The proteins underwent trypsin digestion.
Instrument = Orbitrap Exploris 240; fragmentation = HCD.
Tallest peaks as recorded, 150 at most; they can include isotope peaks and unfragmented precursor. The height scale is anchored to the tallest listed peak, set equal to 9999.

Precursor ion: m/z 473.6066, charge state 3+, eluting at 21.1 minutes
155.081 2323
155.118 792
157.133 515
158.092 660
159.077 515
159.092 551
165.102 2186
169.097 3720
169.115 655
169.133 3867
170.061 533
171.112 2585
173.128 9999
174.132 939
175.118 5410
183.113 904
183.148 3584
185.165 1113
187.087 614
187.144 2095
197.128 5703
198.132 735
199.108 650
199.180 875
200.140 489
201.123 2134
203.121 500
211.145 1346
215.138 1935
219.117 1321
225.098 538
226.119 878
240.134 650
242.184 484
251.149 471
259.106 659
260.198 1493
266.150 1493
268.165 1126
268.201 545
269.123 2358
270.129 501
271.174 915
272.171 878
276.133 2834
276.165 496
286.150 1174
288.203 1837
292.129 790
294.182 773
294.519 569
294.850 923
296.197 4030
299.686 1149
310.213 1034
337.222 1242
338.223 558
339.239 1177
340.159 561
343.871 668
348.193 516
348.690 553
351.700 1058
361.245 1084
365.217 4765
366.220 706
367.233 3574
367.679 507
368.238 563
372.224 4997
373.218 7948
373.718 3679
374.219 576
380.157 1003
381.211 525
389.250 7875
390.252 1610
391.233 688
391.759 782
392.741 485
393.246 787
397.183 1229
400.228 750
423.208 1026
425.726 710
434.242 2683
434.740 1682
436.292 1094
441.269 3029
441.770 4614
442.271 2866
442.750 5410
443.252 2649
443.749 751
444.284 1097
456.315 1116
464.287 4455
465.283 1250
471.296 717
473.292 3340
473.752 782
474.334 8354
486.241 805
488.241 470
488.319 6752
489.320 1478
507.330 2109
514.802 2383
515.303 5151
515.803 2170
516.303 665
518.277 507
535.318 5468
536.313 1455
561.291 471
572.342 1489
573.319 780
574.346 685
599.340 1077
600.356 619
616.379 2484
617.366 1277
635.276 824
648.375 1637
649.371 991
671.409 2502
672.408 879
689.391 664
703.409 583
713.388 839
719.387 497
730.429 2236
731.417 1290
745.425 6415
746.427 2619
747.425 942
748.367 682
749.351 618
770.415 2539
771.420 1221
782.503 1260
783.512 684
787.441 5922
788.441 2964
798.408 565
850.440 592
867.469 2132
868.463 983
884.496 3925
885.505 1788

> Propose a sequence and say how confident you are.
PAPVVAPGNQVTLR - almost certain, 99%

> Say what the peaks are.
y1: 175.118
y2: 288.203
y3: 389.250
y4: 488.319
y5: 616.379
y7: 787.441
y8: 884.496
y8++: 442.750
b2: 169.097
b3: 266.150
b4: 365.217
b5: 464.287
b6: 535.318
b8: 689.391
y1-NH3: 158.092
y2-NH3: 271.174
y3-NH3: 372.224
y4-NH3: 471.296
y5-H2O++: 299.686
y6-NH3: 713.388
y7-NH3: 770.415
y8-NH3: 867.469
y8-NH3++: 434.242
a4: 337.222
a5: 436.292
a6: 507.330
APG internal: 226.119
APV internal: 268.165
PGN internal: 269.123
PVV internal: 296.197
APGN internal: 340.159
APVV internal: 367.233
PGNQ internal: 397.183
PGN internal iso1: 270.129
a4 iso1: 338.223
b4 iso1: 366.220
APVV internal iso1: 368.238
y3 iso1: 390.252
y8-NH3++ iso1: 434.740
y8++ iso1: 443.252
y8++ iso2: 443.749
y4 iso1: 489.320
y7-NH3 iso1: 771.420
y7 iso1: 788.441
y8 iso1: 885.505